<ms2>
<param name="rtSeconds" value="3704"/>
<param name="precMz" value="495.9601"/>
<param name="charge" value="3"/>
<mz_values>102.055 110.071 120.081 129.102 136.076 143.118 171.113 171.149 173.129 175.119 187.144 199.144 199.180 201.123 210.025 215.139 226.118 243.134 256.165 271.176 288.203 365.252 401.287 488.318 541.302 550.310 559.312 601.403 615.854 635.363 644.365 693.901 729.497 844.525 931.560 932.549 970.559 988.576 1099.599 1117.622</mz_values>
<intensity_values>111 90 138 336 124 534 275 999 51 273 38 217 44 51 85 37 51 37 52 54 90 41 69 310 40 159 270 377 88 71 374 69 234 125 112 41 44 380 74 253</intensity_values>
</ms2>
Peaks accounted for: [(102.055, "imm E"), (143.118, "int GL-CO"), (171.113, "int GL"), (171.149, "a2"), (173.129, "int LS-CO"), (175.119, "y1"), (199.144, "b2"), (201.123, "int LS"), (215.139, "int LE-CO"), (243.134, "int LE"), (256.165, "b3"), (271.176, "y2-NH3"), (288.203, "y2"), (365.252, "y6++"), (401.287, "y3"), (488.318, "y4"), (550.310, "y10-H2O++"), (559.312, "y10++"), (601.403, "y5"), (615.854, "y11++"), (635.363, "y12-H2O++"), (644.365, "y12++"), (693.901, "y13++"), (729.497, "y6"), (844.525, "y7"), (931.560, "y8"), (970.559, "y9-H2O"), (988.576, "y9"), (1117.622, "y10")]
Putative IDs:
  VVGLEGSDKLSILR (99%)
Formula: C65H116N18O21; Matched intensity: 84%; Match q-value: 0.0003; Measured neutral mass: 1484.858 Da

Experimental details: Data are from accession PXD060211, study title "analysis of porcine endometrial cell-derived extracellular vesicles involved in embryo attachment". Sample source (organism): Sus scrofa domesticus. Sample details: strain: primary endometrial cells; material: extracellular vesicles from cell culture medium; medium: DMEM without fetal bovine serum. Proteolysis was carried out with trypsin. Instrument of acquisition: Q Exactive.